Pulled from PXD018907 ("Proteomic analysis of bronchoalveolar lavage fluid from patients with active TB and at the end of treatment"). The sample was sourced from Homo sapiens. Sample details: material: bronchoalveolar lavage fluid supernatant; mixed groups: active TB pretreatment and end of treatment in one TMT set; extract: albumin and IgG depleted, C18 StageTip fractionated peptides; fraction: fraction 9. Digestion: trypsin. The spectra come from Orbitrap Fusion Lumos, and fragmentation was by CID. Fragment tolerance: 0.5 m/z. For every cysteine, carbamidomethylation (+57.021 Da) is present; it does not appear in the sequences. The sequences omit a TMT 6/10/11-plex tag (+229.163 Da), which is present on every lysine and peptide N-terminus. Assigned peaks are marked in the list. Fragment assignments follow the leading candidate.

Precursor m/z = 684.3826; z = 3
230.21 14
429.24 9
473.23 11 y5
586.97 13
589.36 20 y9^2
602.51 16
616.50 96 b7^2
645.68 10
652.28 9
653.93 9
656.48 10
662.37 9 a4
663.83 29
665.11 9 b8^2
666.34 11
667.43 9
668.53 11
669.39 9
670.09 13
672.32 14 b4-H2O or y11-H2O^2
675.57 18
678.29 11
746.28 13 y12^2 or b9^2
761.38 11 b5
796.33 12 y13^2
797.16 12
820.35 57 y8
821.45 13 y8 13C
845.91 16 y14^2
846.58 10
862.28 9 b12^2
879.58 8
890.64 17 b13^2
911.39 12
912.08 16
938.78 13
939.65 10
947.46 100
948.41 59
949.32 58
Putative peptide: MVTEALKPYSSGGPR (confident)
Modified residues: only the fixed ones
Chemical formula: C85[13C]8H153N21[15N]2O26S
Theoretical neutral mass: 2050.1287 Da
Precursor error: -1.3 ppm
Explained intensity: 38%
Bond coverage: 9 of 14
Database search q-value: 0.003
Protein match: Glucose-6-phosphate isomerase (GPI, P06744)
Residues: 166-180
Protein's organism: Homo sapiens
Precursor neutral mass: 2050.126 Da
Termini: one end was not made by the enzyme